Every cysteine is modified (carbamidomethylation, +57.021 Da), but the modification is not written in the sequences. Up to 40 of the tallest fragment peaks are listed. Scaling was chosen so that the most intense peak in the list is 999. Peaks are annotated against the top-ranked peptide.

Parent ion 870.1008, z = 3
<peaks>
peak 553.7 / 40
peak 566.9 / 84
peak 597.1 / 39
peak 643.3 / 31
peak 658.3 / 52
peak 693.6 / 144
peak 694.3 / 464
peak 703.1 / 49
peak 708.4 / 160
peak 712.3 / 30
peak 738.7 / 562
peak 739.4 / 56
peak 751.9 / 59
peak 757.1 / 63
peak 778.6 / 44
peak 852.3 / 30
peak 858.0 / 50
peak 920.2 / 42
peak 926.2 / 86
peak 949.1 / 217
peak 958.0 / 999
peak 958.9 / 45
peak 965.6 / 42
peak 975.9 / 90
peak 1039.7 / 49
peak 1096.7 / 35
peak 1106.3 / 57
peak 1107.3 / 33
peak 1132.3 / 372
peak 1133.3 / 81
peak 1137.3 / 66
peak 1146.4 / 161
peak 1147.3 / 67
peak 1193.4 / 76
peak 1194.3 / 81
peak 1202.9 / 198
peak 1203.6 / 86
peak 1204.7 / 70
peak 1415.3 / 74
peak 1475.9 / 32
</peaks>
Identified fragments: 658.3 (y6) | 1132.3 (y10) | 566.9 (y10^2) | 1203.6 (y11 +A) | 708.4 (y13^2 +PD) | 751.9 (y14^2 +S) | 958.0 (y18^2) | 1106.3 (b11) | 553.7 (b11^2) | 1193.4 (b12 +S) | 597.1 (b12^2) | 703.1 (b14^2 +PD) | 738.7 (b15^2 +A) | 926.2 (b18^2 +PDY) | 975.9 (b19^2 +V) | 1039.7 (b20^2 +Q) | 1096.7 (b21^2 +N) | 1146.4 (b22^2 +V) | 1202.9 (b23^2 +L) | 949.1 (y18-H2O^2) | 1137.3 (b22-H2O^2) | 694.3 (b7 or b14-H2O^2) | 1107.3 (b11 iso1) | 1133.3 (y10 iso1)
Candidates:
#1 TVN(+0.98)GHAIPPAM(+15.99)SPDAPDYVQNVLGK (0.90)
Chemical formula: C114H178N30O38S
Calculated mass: 2607.2639 Da
Precursor mass error: +6.4 ppm
From protein: Pyruvate flavodoxin/ferredoxin oxidoreductase domain protein (Amuc_0799, B2UQ98)
Taxon: Akkermansia muciniphila
Precursor neutral mass: 2607.281 Da
Order taken from the database: T1-I7, P8-M11, P13-D14, P16-Y18, G24-K25

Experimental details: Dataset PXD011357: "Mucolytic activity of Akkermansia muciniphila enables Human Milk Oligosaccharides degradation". Sample source (organism): Akkermansia muciniphila ATCC BAA-835. Cleaved with trypsin. Fragmentation by CID; spectra measured on LTQ Orbitrap. Expect fragment mass errors of up to 0.5 m/z.